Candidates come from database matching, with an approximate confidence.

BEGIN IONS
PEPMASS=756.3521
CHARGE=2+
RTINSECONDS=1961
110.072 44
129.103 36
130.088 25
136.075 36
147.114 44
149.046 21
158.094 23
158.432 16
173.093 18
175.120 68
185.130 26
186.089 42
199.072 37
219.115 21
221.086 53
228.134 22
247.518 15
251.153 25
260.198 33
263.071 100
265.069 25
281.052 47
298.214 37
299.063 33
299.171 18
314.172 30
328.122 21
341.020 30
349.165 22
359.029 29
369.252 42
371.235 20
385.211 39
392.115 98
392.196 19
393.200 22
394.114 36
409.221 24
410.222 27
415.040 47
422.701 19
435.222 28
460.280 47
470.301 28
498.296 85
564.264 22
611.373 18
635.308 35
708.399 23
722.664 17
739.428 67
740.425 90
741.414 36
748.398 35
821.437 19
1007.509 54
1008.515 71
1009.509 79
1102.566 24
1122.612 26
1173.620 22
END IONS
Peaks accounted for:
147.114	y1
435.222	y4
564.264	y5
635.308	y6
748.398	y7
410.222	y8++
1007.509	y10
263.071	b2
392.115	b3
129.103	y1-H2O
130.088	y1-NH3
1102.566	y11-H2O
199.072	b2-CH4SO
314.172	LAE internal
385.211	ALAE internal
Match: M[Oxidation]DEISTALAENSSK (0.99)
Elemental formula: C60H102N16O27S
Monoisotopic mass: 1510.6821 Da
Error: +5.0 ppm
Matched intensity: 29%
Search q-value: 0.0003
From protein: Protein phosphatase 2C homolog 7, mitochondrial (PTC7, P38797)
Protein positions: 132-145

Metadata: Source organism: Saccharomyces cerevisiae. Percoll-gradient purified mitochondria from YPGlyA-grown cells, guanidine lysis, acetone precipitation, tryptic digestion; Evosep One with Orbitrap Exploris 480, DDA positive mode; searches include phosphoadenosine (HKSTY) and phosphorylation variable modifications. Conditions of this sample: material: mitochondria; genotype: fmp40 deletion; method: Orbitrap Exploris 480, DDA positive mode. Peptides were generated by digestion with trypsin. Fragmented by HCD.